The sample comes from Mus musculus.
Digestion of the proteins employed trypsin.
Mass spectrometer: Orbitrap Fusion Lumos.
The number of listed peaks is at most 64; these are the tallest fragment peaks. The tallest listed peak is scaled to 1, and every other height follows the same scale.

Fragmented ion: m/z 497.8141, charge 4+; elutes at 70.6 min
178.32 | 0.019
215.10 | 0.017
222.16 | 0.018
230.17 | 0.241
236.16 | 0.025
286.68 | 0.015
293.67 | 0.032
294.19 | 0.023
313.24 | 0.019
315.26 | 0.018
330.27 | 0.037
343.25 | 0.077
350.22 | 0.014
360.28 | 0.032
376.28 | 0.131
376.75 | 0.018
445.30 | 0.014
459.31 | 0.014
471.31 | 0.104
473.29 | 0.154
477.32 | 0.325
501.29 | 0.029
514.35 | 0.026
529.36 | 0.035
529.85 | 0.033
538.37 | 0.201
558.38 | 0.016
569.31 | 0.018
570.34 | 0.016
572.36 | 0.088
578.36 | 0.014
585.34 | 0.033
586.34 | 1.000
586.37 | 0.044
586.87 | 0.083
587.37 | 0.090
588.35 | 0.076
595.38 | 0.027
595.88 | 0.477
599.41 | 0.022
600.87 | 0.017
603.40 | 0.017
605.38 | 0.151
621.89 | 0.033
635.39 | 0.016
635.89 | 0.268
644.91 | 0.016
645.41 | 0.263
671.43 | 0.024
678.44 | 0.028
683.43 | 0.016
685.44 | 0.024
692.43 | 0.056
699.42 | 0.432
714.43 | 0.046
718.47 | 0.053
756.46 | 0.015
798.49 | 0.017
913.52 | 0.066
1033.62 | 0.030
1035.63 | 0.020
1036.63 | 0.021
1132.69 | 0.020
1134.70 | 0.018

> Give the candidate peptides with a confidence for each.
[TMT6plex]-LQDLVDK[TMT6plex]LQTK[TMT6plex]
P(correct): 0.99

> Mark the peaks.
ion	m/z
y1	376.28
y2	477.32
y3	605.38
y4	718.47
y5(2+)	538.37
y6(2+)	595.88
y7(2+)	645.41
b1	343.25
b2	471.31
b3	586.34
b4	699.42
b5	798.49
b6	913.52
b7(2+)	635.89
b8(2+)	692.43
b9(2+)	756.46
y2-H2O	459.31
y3-H2O	587.37
y3-NH3	588.35
y3-H2O(2+)	294.19
y5-H2O(2+)	529.36
y5-NH3(2+)	529.85
y6-H2O(2+)	586.87
b3-NH3	569.31
b8-H2O(2+)	683.43
a1	315.26
a4	671.43
internal VD	215.10
internal DK[TMT6plex]-CO	445.30
internal DK[TMT6plex]	473.29
internal VDK[TMT6plex]	572.36
internal DK[TMT6plex]L	586.37
internal K[TMT6plex]LQ	599.41
internal LVDK[TMT6plex]	685.44
internal DK[TMT6plex]LQ	714.43
whole tag	230.17

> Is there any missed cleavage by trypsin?
Yes, 1: after K7.